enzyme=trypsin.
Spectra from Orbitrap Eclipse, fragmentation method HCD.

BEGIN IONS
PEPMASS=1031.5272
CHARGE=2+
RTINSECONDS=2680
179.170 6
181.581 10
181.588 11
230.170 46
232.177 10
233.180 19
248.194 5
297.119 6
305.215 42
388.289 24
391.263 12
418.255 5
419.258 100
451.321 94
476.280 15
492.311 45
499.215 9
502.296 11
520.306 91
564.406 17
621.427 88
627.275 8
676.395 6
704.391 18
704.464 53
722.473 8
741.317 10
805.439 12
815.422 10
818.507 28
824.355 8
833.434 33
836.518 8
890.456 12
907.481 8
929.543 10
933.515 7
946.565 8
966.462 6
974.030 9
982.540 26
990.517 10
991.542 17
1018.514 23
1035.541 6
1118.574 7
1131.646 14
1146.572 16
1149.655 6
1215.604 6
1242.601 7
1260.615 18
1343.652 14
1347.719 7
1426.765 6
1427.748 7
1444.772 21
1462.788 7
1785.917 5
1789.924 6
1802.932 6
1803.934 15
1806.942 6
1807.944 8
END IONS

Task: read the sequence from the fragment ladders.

The precursor m/z of 1031.5272 at charge 2+ translates to a neutral mass of 2061.040 Da.

y fragments, read from the C-terminus, starting with one water and one proton (19.018):
y1 451.321: +432.303 = K(+304.21)
y2 564.406: +113.085 = L/I
y3 621.427: +57.021 = G
Subtract the last y ion from the whole peptide (MH+): 1440.62 = an unread stretch

b ladder, starting at 1.007 for a proton, read from the N-terminus:
b1 419.258: +418.251 = N with the terminal +304.21
b2 520.306: +101.048 = T
b4 704.391: +184.085 = perhaps P + S (order unknown)
b5 833.434: +129.043 = E
b6 890.456: +57.022 = G
b7 1018.514: +128.058 = Q
b8 1146.572: +128.058 = Q
b9 1260.615: +114.043 = N

Across the two ladders, b 1260.615 to the complement of y 621.427: 181.01 = T(+79.97)

Putting the steps together: (+304.21)-NT{184.085}EGQQNT(+79.97)GLK(+304.21). This is not a full sequence. L = Leu or Ile.

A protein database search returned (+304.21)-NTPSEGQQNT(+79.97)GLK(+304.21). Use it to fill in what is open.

184.085: PS, 184.085 by calculation
Calculated mass 2061.039 Da; observed 2061.040 Da.

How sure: very high
Interpreted peaks: {"whole tag": 305.22, "a1": 391.26, "b1": 419.26, "y1": 451.32, "a2": 492.31, "internal PSEGQ": 499.22, "b2-H2O": 502.30, "b2": 520.31, "y2": 564.41, "y3": 621.43, "internal PSEGQQ": 627.28, "a4": 676.40, "b4": 704.39, "y4-H3PO4": 704.46, "a5": 805.44, "b5-H2O": 815.42, "y5-H3PO4": 818.51, "b5": 833.43, "b6": 890.46, "y6-H3PO4": 946.57, "prec-H3PO4²⁺": 982.54, "a7": 990.52, "b7": 1018.51, "a8": 1118.57, "y8-H3PO4": 1131.65, "b8": 1146.57, "b9-H2O": 1242.60, "b9": 1260.62, "b10-H3PO4": 1343.65, "y10-H3PO4": 1347.72, "y11-H3PO4": 1444.77}